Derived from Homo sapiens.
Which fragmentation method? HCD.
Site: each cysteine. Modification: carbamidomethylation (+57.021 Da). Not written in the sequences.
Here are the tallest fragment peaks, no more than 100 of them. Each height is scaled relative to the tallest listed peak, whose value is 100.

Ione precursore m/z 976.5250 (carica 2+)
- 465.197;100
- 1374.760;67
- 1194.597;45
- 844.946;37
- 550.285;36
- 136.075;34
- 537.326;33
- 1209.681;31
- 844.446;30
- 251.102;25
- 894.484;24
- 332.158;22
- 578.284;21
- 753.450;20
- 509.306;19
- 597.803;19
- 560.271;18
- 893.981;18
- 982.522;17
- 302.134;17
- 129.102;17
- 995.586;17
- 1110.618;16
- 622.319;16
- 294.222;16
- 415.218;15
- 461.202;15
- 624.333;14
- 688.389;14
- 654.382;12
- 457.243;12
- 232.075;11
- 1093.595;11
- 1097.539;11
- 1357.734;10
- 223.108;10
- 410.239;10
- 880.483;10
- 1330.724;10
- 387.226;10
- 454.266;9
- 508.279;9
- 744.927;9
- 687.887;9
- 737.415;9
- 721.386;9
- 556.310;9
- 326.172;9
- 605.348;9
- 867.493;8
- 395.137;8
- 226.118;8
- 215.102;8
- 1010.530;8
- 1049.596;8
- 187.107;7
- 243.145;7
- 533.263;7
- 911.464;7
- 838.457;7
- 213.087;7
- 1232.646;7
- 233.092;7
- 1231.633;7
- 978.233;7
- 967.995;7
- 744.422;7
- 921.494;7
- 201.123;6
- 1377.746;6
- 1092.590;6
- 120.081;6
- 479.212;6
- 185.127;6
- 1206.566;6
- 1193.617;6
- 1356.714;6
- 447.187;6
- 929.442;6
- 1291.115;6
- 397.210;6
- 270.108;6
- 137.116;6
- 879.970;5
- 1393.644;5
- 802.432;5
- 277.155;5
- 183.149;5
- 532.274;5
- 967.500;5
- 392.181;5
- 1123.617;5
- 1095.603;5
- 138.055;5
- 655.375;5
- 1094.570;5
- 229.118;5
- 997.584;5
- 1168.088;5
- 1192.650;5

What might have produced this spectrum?
YSVDIPLDKTVVNKDVF
Probability correct: 99%
Alternative assignments: n/a

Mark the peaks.
y4 508.279, y5 +N 622.319, y6 +V 721.386, y8 +TV 921.494, y9 +K 1049.596, y12 +PLD 1374.760, y12++ 687.887, y13++ +I 744.422, b2 +YS 251.102, b4 +VD 465.197, b5 +I 578.284, b12 1330.724, b15++ +NKD 844.446, b16++ +V 893.981, y12-NH3 1357.734, b2-H2O 233.092, b3-H2O 332.158, b4-H2O 447.187, b5-H2O 560.271, a2 223.108, a5 550.285, prec-NH3++ 967.995, internal SVD 302.134, internal DIP 326.172, internal SVDI 415.218, internal PLDK 454.266, internal VNKD 457.243, internal PLDKTV 654.382, imm F 120.081, imm Y 136.075, y12++ 13C 688.389, y13++ 13C 744.927, b15++ 13C 844.946, b16++ 13C 894.484

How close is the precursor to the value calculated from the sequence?
By calculation the m/z is 976.5224, which means an error of +2.7 ppm.